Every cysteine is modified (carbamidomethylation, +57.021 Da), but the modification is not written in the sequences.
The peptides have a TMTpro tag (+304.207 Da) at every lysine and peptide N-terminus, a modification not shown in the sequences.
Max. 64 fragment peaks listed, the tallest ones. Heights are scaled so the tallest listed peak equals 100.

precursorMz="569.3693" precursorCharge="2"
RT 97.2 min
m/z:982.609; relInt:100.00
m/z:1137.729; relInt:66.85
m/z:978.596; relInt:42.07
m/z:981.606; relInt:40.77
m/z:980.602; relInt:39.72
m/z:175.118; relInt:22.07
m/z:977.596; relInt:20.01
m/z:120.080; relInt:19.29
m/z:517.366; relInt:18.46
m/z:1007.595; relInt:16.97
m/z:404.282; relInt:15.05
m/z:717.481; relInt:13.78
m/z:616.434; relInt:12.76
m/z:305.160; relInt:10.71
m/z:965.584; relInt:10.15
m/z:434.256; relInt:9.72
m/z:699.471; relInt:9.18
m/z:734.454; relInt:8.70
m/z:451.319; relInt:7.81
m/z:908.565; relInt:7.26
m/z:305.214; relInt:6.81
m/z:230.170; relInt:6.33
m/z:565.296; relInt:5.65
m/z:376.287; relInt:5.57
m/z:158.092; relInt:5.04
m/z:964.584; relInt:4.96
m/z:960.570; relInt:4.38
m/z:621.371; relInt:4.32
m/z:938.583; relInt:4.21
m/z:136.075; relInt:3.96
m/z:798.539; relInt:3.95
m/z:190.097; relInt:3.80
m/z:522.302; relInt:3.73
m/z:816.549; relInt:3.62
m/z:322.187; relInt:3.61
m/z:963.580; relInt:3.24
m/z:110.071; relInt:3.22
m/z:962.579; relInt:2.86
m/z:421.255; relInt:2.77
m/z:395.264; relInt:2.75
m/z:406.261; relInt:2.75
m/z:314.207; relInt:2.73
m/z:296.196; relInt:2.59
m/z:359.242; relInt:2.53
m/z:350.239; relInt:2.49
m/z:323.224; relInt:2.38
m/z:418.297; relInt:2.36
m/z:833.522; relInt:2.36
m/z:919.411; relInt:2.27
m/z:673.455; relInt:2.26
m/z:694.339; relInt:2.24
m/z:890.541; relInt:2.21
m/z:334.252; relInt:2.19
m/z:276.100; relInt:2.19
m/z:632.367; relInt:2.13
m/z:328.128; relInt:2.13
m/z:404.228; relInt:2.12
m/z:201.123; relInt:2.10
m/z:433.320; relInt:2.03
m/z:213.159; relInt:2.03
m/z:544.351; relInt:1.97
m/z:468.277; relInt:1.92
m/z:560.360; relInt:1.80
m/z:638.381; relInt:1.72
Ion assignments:
imm. F: 120.080
y(1)-NH3+: 158.092
y(1)+: 175.118
internal LVT-H2O: 296.196
y(2)-NH3+: 305.160
intact tag: 305.214
internal LVT: 314.207
y(2)+: 322.187
a(1)+: 376.287
y(3)-NH3+: 404.228
b(1)+: 404.282
y(3)+: 421.255
b(2)+: 517.366
y(4)+: 522.302
p-H2O++: 560.360
b(3)+: 616.434
y(5)+: 621.371
b(4)-H2O+: 699.471
b(4)+: 717.481
y(6)+: 734.454
b(5)-H2O+: 798.539
b(5)+: 816.549
p+: 1137.729
Assignment: VLVTVFR, probability 99%
Formula: C48[13C]7H93N11[15N]2O12
Error: -0.2 ppm
Matched intensity: 39%
Bond coverage: 6 of 6
Protein's organism: Mus musculus
Order not shown by the fragments: none

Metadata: The sample material stems from Mus musculus. Sample details: material: chondrocytes; extract: total protein (unenriched); fraction: 11. enzyme=trypsin. Analysis was carried out on Orbitrap Fusion Lumos.